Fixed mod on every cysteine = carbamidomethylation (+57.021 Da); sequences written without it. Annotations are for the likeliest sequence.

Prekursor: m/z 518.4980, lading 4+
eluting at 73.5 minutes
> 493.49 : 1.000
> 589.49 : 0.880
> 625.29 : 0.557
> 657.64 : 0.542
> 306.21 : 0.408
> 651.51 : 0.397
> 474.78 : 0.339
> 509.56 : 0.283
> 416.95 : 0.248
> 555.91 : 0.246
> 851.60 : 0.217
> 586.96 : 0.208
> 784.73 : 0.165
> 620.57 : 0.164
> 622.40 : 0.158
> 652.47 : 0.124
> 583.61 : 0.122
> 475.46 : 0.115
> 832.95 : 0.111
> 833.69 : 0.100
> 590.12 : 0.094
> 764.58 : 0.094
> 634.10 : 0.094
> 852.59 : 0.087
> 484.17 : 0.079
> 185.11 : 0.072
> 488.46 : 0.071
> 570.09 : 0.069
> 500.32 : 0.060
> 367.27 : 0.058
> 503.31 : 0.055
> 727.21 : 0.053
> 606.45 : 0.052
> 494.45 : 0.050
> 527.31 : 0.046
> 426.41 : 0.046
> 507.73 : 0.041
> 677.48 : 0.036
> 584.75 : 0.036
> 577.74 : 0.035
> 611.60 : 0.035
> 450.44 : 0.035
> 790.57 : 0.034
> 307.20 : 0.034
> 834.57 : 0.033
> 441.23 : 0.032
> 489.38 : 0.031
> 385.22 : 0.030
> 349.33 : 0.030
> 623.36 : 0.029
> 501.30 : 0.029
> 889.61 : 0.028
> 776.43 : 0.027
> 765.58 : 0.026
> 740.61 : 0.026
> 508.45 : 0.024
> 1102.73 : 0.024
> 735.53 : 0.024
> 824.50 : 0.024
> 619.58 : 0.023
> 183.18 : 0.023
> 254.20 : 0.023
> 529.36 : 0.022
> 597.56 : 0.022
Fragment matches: b16+++ = 589.49; y16+++ = 625.29; y17+++ = 657.64; y2+ = 306.21; y17-H2O+++ = 651.51; y7++ = 416.95; y15+++ = 586.96; b11++ = 620.57; y5+ = 622.40; b5+ = 500.32; y5+ 13C = 623.36; y6+ = 735.53
Putative IDs:
1. TPDGEFRDIAHPINSDMR, probability 98%
Mods: none
Elemental formula: C87H135N27O30S
Share of listed intensity explained: 44%
Bonds covered: 8 of 17
Organism: Staphylococcus aureus
Measured neutral mass: 2069.963 Da

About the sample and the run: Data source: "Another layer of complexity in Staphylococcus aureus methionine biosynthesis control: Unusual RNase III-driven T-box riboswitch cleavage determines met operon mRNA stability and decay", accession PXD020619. Sampled organism(s): Staphylococcus aureus subsp. aureus str. Newman. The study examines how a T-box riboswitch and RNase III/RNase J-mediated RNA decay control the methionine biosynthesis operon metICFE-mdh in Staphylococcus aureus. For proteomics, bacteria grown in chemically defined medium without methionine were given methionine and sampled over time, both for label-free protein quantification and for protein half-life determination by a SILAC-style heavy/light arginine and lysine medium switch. Protease: trypsin. Fragmentation | CID. MS2 resolution: low (0.5 m/z tolerance).